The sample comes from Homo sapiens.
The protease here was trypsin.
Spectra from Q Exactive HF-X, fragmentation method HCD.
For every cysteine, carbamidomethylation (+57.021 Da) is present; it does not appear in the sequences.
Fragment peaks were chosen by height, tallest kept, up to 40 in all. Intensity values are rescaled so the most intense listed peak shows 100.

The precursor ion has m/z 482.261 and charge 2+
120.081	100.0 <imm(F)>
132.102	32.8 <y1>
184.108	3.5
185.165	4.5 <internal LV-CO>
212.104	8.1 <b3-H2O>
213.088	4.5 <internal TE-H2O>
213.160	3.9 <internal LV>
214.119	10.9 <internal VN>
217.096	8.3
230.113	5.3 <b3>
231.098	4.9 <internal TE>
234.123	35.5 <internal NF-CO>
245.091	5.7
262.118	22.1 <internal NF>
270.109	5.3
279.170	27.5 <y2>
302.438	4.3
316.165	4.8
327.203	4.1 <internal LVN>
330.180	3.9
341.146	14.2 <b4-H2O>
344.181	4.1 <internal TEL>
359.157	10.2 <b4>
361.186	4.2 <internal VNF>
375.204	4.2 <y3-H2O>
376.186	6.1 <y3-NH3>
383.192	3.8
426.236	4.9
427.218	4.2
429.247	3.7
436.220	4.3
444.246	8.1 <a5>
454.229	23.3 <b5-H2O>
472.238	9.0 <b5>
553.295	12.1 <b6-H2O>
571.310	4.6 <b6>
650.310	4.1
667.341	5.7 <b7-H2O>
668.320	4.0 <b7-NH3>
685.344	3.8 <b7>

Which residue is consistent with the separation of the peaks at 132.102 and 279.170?
The interval measures 147.068 and matches phenylalanine (F), residue mass 147.068.

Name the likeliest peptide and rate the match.
AGTELVNFL
P(correct): 99%

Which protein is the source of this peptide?
Apolipoprotein A-II (APOA2, P02652), residues 79 to 87.

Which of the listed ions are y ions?
y1 and y2.